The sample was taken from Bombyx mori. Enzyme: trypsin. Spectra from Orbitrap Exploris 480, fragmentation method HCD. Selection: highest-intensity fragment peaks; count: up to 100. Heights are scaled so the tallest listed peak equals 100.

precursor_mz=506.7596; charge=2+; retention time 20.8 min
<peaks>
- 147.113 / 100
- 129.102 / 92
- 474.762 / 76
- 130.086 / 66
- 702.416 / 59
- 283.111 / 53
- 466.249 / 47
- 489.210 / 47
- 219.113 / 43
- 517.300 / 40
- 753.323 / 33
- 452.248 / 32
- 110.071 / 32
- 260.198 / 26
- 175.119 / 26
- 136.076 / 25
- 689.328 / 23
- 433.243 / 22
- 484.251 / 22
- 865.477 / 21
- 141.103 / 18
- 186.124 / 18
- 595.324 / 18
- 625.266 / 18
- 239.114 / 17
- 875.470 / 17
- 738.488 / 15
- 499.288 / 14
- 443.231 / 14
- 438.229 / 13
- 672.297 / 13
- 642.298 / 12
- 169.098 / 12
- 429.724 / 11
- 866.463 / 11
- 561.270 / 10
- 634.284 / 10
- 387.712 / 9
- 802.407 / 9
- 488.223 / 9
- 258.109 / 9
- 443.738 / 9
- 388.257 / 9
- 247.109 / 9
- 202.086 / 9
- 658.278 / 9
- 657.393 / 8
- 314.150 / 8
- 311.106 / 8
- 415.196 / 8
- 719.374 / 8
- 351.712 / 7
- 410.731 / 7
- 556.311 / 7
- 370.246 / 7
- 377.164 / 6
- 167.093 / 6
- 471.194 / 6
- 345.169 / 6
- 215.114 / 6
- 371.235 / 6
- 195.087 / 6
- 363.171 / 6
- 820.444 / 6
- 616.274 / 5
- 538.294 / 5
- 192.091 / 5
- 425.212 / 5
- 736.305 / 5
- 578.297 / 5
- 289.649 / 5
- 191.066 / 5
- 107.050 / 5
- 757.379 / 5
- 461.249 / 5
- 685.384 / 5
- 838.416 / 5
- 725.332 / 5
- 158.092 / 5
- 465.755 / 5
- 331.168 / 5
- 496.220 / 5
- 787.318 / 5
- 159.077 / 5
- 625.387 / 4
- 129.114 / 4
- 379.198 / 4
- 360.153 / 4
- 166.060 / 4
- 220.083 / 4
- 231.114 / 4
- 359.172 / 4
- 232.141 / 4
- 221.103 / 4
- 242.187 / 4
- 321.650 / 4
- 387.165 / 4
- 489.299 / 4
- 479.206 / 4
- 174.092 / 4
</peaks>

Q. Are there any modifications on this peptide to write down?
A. Yes, it is modified: oxidation on M1 and carbamidomethylation on K3.

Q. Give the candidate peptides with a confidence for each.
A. M(+15.99)YK(+57.02)EQIK
Match probability: 0.90

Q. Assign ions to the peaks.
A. 129.102 y1-H2O, 130.086 y1-NH3, 136.076 Imm-Y, 147.113 y1, 242.187 y2-H2O, 247.109 b2-CH4SO, 260.198 y2, 283.111 a2, 311.106 b2, 351.712 y5^2, 370.246 y3-H2O, 377.164 b5^2, 388.257 y3, 433.243 y6^2, 474.762 precursor-CH4SO^2, 496.220 b3, 499.288 y4-H2O, 517.300 y4, 556.311 internal K(+57.02)EQI, 561.270 b4-CH4SO, 625.266 b4, 685.384 y5-NH3, 689.328 b5-CH4SO, 702.416 y5, 725.332 a5, 736.305 b5-NH3, 753.323 b5, 802.407 b6-CH4SO, 865.477 y6

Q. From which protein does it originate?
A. Vitellogenin (VG, Q27309), residues 1752 to 1758 (shared; other genes: 1).

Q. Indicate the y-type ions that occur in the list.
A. y1, y2, y3, y4, y5 and y6.

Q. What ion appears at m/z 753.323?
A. The peak at m/z 753.323 comes from b5, that is, the first 5 residues (MYKEQ), charge 1+.

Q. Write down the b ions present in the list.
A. b2, b3, b4 and b5.